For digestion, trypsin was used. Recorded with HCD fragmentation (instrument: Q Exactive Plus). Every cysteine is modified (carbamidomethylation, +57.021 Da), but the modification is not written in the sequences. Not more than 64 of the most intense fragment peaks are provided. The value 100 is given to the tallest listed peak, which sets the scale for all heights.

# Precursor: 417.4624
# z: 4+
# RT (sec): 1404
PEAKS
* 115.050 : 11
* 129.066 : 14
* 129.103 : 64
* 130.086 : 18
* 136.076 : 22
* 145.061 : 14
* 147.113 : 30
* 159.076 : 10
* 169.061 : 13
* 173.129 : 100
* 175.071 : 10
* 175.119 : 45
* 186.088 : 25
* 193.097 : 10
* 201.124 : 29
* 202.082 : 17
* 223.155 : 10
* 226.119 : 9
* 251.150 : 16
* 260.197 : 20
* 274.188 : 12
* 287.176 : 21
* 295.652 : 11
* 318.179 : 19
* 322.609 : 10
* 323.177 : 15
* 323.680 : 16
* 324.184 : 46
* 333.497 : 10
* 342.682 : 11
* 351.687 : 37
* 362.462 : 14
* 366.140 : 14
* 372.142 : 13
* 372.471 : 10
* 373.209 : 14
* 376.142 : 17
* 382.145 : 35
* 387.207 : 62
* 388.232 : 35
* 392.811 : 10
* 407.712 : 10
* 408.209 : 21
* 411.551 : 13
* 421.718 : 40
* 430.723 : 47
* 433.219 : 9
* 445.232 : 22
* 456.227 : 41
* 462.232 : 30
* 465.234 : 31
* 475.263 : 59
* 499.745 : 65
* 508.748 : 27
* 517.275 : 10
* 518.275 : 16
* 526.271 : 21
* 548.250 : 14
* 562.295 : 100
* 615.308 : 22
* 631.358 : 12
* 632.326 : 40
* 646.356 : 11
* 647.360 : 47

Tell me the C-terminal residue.
Residue: arginine (R).

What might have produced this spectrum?
1. HIGHISGASSSASSNVR (firm)

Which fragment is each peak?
{"175.119": "y1", "223.155": "a2", "251.150": "b2", "274.188": "y2", "323.177": "b6²⁺", "342.682": "b7-H2O²⁺", "351.687": "b7²⁺", "387.207": "b8²⁺", "388.232": "y3", "421.718": "b9-H2O²⁺", "430.723": "b9²⁺", "445.232": "b4", "465.234": "b10-H2O²⁺", "475.263": "y4", "508.748": "b11-H2O²⁺", "562.295": "y5"}

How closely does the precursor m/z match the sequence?
The m/z calculates to 417.4619, so the error is +1.3 ppm.

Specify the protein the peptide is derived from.
DNA repair endonuclease XPF (WBGene00107973, A0A2A6CYY8, Pristionchus pacificus), residues 1104 to 1120.

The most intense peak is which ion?
The signal at m/z 562.295 is annotated y5: the last 5 residues (SSNVR), charge 1+.